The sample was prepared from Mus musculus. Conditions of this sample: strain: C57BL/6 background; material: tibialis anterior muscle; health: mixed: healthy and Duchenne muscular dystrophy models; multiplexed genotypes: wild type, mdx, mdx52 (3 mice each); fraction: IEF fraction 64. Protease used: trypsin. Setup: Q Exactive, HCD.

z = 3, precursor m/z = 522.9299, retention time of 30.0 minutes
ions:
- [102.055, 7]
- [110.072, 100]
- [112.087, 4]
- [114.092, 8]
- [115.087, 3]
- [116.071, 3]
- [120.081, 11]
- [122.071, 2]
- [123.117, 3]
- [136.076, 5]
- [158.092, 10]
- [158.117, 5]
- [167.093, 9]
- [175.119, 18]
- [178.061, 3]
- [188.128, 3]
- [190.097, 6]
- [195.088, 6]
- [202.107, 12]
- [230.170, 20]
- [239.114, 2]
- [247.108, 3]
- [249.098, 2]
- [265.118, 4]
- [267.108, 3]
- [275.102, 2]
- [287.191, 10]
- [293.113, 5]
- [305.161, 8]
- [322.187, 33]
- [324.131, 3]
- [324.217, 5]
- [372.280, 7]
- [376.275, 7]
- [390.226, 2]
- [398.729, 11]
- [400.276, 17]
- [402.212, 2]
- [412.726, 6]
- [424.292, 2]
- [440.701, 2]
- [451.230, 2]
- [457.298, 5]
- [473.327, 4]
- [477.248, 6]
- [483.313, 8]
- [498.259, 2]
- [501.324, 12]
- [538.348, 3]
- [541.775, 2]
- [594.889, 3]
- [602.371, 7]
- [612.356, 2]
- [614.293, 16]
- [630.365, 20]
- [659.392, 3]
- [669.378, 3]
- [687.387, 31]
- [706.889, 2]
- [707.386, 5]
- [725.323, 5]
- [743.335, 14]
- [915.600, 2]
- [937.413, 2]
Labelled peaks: imm(E) 102.055; imm(H) 110.072; imm(R-NH3) 112.087; imm(F) 120.081; imm(Y) 136.076; y1-NH3 158.092; int(GH-CO) 167.093; y1 175.119; int(GH) 195.088; tag ion 230.170; int(HE-CO) 239.114; int(HE-H2O) 249.098; int(EY-CO) 265.118; int(HE) 267.108; int(EY-H2O) 275.102; b1 287.191; int(EY) 293.113; y2-NH3 305.161; y2 322.187; int(EGH) 324.131; a2 372.280; b2 400.276; b6^2+ 412.726; y6^2+ 440.701; y3 451.230; a3 473.327; b7^2+ 477.248; b3-H2O 483.313; b3 501.324; a4 602.371; b4-H2O 612.356; y4 614.293; b4 630.365; a5 659.392; b5-H2O 669.378; b5 687.387; y5-H2O 725.323; y5 743.335; y7 937.413
Possible sequences:
1. [TMT6plex]-GLTEGHEYEFR, 99%
Formula: C67[13C]4H104N17[15N]O22 | Matched intensity: 80% | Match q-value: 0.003 | Measured neutral mass: 1565.768 Da